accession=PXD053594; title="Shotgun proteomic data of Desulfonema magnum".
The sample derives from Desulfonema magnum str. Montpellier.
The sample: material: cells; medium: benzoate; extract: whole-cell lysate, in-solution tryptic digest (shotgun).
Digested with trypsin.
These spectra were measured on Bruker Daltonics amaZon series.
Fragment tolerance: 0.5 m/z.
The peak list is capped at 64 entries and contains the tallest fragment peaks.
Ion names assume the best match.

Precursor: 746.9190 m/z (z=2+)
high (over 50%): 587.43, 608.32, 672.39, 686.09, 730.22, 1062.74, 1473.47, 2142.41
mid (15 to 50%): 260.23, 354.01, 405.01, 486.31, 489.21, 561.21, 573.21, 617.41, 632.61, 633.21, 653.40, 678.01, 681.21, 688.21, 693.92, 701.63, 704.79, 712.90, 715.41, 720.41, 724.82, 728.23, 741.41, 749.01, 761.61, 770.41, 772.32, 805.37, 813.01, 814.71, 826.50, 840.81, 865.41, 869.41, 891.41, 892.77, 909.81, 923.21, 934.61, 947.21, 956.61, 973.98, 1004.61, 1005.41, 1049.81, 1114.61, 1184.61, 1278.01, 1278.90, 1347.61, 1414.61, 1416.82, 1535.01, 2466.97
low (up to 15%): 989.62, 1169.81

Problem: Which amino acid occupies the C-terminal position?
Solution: Lysine, symbol K.

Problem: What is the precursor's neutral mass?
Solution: 1491.823 Da, i.e. (m/z − 1.00728) × 2.

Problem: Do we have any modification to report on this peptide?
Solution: Nope.

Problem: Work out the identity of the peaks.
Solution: y2 +LK (260.23) | y5 +VVE (587.43) | y7 +AF (805.37) | y8 +S (892.77) | y10 +GL (1062.74) | y13 +GSA (1278.01) | b8 (688.21) | b13²⁺ (617.41) | b9-H2O (741.41) | b11 or y9 (1005.41) | y13 iso1 (1278.90)

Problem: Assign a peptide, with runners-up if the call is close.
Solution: SKGSAGLSAFVVELK
Match confidence: 0.99

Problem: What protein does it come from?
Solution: Acyl-CoA dehydrogenase (acdA1, A0A975GL43), residues 178 to 192.

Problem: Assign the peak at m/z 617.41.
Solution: The ion at m/z 617.41 is b13²⁺, corresponding to the first 13 residues (SKGSAGLSAFVVE), charge 2+.